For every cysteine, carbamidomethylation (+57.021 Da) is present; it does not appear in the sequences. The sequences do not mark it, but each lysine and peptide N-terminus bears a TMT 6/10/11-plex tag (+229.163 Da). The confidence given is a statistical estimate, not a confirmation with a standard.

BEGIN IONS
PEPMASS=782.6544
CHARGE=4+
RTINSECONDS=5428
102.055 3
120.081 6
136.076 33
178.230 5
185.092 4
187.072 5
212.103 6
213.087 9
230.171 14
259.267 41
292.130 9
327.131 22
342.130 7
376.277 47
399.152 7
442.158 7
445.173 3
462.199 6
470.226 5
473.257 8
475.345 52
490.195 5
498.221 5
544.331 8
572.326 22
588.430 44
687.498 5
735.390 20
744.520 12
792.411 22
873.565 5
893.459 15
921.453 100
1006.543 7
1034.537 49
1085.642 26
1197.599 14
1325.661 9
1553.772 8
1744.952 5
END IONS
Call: ENVYGEIYQLDPNDYPDEGVIVK
Confidence: 99%
Other candidates: none found
Mods: only the fixed ones
Elemental formula: C136[13C]8H217N29[15N]2O46
Calculated mass: 3126.5803 Da
Matched intensity: 90%
Bonds covered: 16 of 22
Protein: Ribosomal protein L11 methyltransferase (prmA, P54460)
Location: 43-65
Organism: Bacillus subtilis
Measured neutral mass: 3126.588 Da
Ions assigned: 102.06 = immonium E, 136.08 = immonium Y, 185.09 = internal DP-CO, 187.07 = internal GE, 212.10 = internal PN, 213.09 = internal DP, 230.17 = cleaved tag, 292.13 = internal YQ, 327.13 = internal DPN, 342.13 = internal PDE, 376.28 = y1, 399.15 = internal PDEG, 442.16 = internal DPND, 473.26 = b2, 475.35 = y2, 490.20 = internal PNDY, 498.22 = internal PDEGV, 544.33 = a3, 572.33 = b3, 588.43 = y3, 687.50 = y4, 735.39 = b4, 744.52 = y5, 792.41 = b5, 873.57 = y6, 893.46 = y14-NH3++, 921.45 = b6, 1006.54 = a7, 1034.54 = b7, 1085.64 = y8, 1197.60 = b8, 1325.66 = b9, 1553.77 = b11

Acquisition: Sample species: Bacillus subtilis PY79. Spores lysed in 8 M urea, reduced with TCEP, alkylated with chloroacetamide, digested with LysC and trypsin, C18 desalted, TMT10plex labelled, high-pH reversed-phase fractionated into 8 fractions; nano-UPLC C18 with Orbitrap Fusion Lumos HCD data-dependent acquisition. Conditions of this sample: strain: PY79; material: mature spores; extract: high pH reversed-phase peptide fraction; fraction: 2. The digest was prepared with trypsin.